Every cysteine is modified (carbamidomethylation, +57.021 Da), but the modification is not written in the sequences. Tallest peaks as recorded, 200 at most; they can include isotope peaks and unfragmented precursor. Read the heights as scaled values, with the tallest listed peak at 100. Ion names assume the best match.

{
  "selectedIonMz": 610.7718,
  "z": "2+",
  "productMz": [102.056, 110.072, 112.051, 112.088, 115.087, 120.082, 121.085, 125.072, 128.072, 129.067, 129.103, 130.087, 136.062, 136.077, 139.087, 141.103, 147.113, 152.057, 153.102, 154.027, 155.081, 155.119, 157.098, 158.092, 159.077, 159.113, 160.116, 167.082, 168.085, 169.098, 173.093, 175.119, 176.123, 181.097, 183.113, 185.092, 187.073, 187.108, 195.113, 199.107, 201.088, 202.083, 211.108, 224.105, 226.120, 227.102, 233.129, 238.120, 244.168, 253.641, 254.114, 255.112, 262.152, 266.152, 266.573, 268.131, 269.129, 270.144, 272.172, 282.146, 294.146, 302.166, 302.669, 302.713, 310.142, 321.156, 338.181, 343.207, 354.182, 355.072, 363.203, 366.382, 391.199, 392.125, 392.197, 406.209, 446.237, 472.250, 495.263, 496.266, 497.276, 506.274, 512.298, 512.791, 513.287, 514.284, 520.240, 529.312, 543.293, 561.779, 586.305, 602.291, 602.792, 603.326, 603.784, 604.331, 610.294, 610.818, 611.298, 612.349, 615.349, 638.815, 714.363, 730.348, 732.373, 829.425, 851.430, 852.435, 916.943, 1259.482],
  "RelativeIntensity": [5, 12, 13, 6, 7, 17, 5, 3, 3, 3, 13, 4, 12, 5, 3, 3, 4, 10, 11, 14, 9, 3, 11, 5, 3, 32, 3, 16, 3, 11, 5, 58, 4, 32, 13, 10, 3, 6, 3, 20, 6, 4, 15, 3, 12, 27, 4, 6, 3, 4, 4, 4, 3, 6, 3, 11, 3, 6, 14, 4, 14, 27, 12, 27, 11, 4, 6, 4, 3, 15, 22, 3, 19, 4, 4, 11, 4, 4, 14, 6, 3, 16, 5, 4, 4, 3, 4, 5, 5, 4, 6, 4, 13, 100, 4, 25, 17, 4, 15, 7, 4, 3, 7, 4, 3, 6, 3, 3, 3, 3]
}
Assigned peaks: 102.056: Imm-E, 112.088: Imm-R-NH3, 136.077: Imm-Y, 158.092: y1-NH3, 175.119: y1, 176.123: y1+i, 183.113: a2, 211.108: b2, 266.152: PPA internal, 294.146: b3-H3PO4, 302.166: y5^2, 302.669: y5^2+i, 321.156: y2-NH3, 338.181: y2, 391.199: b4-H3PO4, 392.125: b3, 392.197: y3-NH3, 406.209: y7-H2O^2, 506.274: y4, 520.240: b5-H3PO4, 561.779: precursor-H3PO4^2, 586.305: y5-NH3, 603.326: y5, 604.331: y5+i, 714.363: y6-H2O, 732.373: y6, 829.425: y7
Call: [Gln->pyro-Glu]-QVT[Phospho]PEPPAYR - near certain
Mods: cyclisation to pyroglutamate on the N-terminus and phosphorylation on T3; Molecular formula: C52H78N13O19P; Calculated mass: 1219.5275 Da; Precursor error: +1.3 ppm; Backbone bonds with an ion: 7 of 9; From protein: DDT domain-containing protein (crf4-2, Q7RXP4); Protein positions: 1023-1032; Species: Neurospora crassa; Precursor neutral mass: 1219.529 Da; Residues whose order the peaks leave open: Q1-V2, P7-A8

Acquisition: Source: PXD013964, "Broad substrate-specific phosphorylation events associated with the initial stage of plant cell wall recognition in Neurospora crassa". Organism of origin: Neurospora crassa. Sample conditions: strain: FGSC 2489; genotype: wild type; medium: Vogel's salts, pre-grown on 2% sucrose; treatment: glucomannodextrins; dose: 2 mM; time: 2 minute; extract: IMAC phosphopeptide enrichment. Cleaved with trypsin. Spectra were acquired on Q Exactive.